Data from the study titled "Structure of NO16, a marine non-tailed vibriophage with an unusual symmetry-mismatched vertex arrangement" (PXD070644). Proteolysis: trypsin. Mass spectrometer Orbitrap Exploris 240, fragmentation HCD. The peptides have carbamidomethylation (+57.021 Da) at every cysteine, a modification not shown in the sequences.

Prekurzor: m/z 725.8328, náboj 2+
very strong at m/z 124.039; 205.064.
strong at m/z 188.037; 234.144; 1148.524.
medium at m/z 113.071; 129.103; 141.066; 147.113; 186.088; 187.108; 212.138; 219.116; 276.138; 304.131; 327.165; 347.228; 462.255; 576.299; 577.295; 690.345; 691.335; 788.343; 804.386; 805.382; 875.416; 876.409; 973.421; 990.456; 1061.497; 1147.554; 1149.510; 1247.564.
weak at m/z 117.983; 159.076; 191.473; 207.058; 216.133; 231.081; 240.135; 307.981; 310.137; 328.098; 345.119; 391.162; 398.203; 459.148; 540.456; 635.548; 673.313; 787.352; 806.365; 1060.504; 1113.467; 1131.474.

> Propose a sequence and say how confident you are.
1) GM(+15.99)VSANANNNDLSK (confident, 99%)

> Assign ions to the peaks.
147.113  y1
234.144  y2
347.228  y3
462.255  y4
576.299  y5
690.345  y6
804.386  y7
875.416  y8
1060.504  y10
205.064  b2
304.131  b3
391.162  b4
129.103  y1-18
216.133  y2-18
673.313  y6-17
787.352  y7-17
141.066  b2-64
240.135  b3-64
327.165  b4-64
398.203  b5-64
276.138  a3
159.076  int(SA)
186.088  int(AN)
187.108  int(VS)

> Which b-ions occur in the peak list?
b2, b3 and b4.

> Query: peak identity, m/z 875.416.
That's y8 at m/z 875.416, in other words the last 8 residues (ANNNDLSK), charge 1+.

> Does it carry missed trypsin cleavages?
Zero.

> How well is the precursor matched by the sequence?
Using the theoretical m/z of 725.8332, one obtains an error of -0.5 ppm.